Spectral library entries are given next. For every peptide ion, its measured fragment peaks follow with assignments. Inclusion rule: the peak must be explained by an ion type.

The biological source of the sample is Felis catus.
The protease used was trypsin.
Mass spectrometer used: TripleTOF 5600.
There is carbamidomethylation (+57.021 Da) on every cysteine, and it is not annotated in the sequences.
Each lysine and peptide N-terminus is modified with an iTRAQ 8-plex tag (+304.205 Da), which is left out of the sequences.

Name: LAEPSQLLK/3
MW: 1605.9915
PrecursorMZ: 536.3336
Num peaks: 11
305.212 21 cleaved tag
390.302 7 a(1)
418.294 55 b(1)
451.317 58 y(1)
489.330 42 b(2)
564.398 33 y(2)
590.382 11 a(3)
618.374 100 b(3)
784.442 14 b(5)-H2O
802.465 7 b(5)
930.524 14 b(6)
Assignment confidence: very high, 99%